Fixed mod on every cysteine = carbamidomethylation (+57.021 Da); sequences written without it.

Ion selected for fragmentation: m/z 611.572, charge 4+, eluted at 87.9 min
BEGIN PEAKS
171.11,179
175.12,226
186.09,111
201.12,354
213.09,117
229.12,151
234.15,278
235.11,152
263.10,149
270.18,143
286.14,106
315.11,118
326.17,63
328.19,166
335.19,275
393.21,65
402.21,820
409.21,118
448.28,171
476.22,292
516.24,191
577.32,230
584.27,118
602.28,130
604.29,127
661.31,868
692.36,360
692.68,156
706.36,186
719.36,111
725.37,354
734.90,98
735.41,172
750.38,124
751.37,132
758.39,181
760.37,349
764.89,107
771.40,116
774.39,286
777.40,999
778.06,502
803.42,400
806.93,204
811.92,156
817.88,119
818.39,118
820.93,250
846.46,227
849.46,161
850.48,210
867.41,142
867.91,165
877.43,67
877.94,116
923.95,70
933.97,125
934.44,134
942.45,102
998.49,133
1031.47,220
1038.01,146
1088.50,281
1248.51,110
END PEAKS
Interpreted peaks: y(2) +SK = 234.15, y(3) +T = 335.19, y(4) +I = 448.28, y(5) +E = 577.32, y(6) +E = 706.36, y(7) +P = 803.42, y(7)²⁺ = 402.21, y(16)²⁺ = 817.88, y(17)²⁺ +V = 867.41, y(20)²⁺ +DLL = 1038.01, b(2) +LG = 171.11, b(3) +V = 270.18, y(7)-H2O²⁺ = 393.21, VDL internal = 328.19, y(17)²⁺ M+1 = 867.91
Best match: LGVVDLLVDPLGPGLGSPEEITSK with a calcium ion in place of two protons (+37.947 Da) (unlocalised), 90%
Protein match: Trifunctional enzyme subunit alpha, mitochondrial (PSYICH_LOCUS4018, A0A9P0CMP8)
Residues: 210-233
Organism: Psylliodes chrysocephalus
Measured neutral mass: 2442.259 Da

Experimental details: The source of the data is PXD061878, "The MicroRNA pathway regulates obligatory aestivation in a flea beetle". The material is from Psylliodes chrysocephalus. The sample: material: whole body, adult females (pool of 4). Digested with trypsin. Recorded with HCD fragmentation (instrument: Q Exactive).